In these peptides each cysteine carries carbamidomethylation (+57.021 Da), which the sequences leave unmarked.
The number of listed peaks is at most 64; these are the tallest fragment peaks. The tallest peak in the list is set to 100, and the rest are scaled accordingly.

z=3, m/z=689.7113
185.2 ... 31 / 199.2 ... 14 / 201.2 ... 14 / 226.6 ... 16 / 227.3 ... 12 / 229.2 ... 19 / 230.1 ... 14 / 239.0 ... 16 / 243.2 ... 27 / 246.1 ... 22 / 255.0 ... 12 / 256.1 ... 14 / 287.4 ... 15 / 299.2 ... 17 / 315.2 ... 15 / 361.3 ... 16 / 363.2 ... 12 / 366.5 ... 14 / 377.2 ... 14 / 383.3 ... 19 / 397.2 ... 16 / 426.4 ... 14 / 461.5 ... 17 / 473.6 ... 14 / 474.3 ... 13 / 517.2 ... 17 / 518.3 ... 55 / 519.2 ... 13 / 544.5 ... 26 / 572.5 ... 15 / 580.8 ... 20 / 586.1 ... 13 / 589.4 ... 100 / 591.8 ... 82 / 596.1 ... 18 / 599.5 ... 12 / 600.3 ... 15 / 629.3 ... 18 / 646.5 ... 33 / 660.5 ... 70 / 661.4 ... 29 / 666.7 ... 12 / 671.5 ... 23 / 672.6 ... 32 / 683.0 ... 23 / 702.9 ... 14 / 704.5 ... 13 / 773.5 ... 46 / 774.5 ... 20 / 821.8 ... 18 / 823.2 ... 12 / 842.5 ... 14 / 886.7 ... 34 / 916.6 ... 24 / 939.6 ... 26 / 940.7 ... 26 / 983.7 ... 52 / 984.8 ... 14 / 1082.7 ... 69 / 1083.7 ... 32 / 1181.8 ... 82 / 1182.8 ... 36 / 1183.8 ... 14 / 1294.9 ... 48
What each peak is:
461.5 → y4
518.3 → y5 +G
589.4 → y6 +A
660.5 → y7 +A
773.5 → y8 +L
886.7 → y9 +I
983.7 → b8
1082.7 → b9 +V
1181.8 → b10 +V
591.8 → b10++
1294.9 → b11 +I
704.5 → b12++ +L
572.5 → y6-NH3
383.3 → b3-H2O
519.2 → y5 iso1
661.4 → y7 iso1
774.5 → y8 iso1
984.8 → b8 iso1
1083.7 → b9 iso1
1182.8 → b10 iso1
Call: (ac)-TEQTRPLDVVILAAGQGTR (0.99)
PTMs: acetylation on the N-terminus | Theoretical neutral mass: 2066.1120 Da | Precursor error: +0.0 ppm | Cleavages seen: 8 of 18 | Observed mass: 2066.112 Da | Residues the ladder does not order: T1-D8, Q16-R19

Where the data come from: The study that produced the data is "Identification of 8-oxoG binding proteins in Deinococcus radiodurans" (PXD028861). This one is from Deinococcus radiodurans R1 = ATCC 13939 = DSM 20539. Sample conditions: strain: R1 (ATCC 13939); material: whole-cell lysate; genotype: wild type; treatment: 8-oxoG-modified RNA bait; medium: TGY; time: harvested at OD600 0.8; extract: RNA affinity pull-down eluate. Enzymatic digestion was performed using trypsin. Ions fragmented via HCD. Fragments were measured at unit resolution, so match them within 0.5 m/z.